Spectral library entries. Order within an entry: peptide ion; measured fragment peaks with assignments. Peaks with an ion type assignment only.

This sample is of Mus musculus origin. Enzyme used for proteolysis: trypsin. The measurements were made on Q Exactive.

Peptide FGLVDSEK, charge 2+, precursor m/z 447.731
102.055 = 2 "immonium E"
120.081 = 100 "immonium F"
129.102 = 11 "y1-H2O"
130.086 = 7 "y1-NH3"
143.118 = 5 "int(GL-CO)"
147.113 = 8 "y1"
171.113 = 4 "int(GL)"
177.102 = 13 "a2"
185.165 = 15 "int(LV-CO)"
199.071 = 2 "int(SE-H2O)"
205.097 = 8 "b2"
213.160 = 2 "int(LV)"
217.082 = 2 "int(SE)"
258.145 = 4 "y2-H2O"
276.155 = 3 "y2"
345.178 = 1 "y3-H2O"
363.187 = 8 "y3"
478.215 = 8 "y4"
577.282 = 7 "y5"
690.369 = 3 "y6"
747.385 = 6 "y7"
ID confidence: near certain

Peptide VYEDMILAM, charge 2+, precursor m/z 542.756
102.055 = 6 "immonium E"
104.053 = 40 "immonium M"
136.076 = 43 "immonium Y"
150.058 = 100 "y1"
157.133 = 8 "int(LA-CO)"
185.128 = 11 "int(LA)"
219.080 = 3 "int(DM-CO)"
221.095 = 30 "y2"
227.175 = 5 "int(IL)"
235.143 = 17 "a2"
245.076 = 12 "int(ED)"
245.131 = 7 "b2-H2O"
247.074 = 14 "int(DM)"
263.138 = 12 "b2"
293.113 = 9 "int(YE)"
360.158 = 11 "int(DMI)"
376.117 = 11 "int(EDM)"
408.140 = 21 "int(YED)"
489.201 = 7 "b4-H2O"
507.208 = 11 "b4"
539.180 = 6 "int(YEDM)"
638.248 = 7 "b5"
751.330 = 3 "b6"
ID confidence: near certain